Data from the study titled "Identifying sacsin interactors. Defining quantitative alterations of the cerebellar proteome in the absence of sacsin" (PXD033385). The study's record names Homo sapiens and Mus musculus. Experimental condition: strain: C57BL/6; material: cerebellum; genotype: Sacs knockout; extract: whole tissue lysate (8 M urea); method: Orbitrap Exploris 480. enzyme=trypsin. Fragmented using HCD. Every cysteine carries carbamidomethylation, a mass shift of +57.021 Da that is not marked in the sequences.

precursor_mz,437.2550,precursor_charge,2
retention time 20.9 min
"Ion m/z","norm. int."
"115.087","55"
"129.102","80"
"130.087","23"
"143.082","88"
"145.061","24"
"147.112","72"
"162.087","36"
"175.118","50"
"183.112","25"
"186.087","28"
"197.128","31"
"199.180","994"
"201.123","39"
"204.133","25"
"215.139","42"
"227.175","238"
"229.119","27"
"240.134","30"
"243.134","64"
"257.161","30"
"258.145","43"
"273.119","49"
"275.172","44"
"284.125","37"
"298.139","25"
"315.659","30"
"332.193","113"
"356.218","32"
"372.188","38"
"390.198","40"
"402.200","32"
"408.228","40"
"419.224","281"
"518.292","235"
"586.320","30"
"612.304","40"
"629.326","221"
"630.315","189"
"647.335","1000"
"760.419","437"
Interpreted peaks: y6 at 647.335, a2 at 199.180, y7 at 760.419, y4 at 419.224, b2 at 227.175, y5 at 518.292, y6-H2O at 629.326, y6-NH3 at 630.315, y3 at 332.193, y1-H2O at 129.102, y1 at 147.112, int. IE at 243.134, int. SGQ at 273.119, y2 at 275.172, y2-NH3 at 258.145, int. IE-CO at 215.139, int. EV-CO at 201.123, int. VSGQ at 372.188, b3 at 356.218, y4-NH3 at 402.200, y6-NH3(2+) at 315.659, y2-H2O at 257.161, int. GQ at 186.087, int. EV at 229.119, int. SG at 145.061, y1-NH3 at 130.087
Call: IIEVSGQK (99%)
Chemical formula: C38H68N10O13 | Calculated mass: 872.4967 Da | Error: -1.5 ppm | Matched intensity: 89%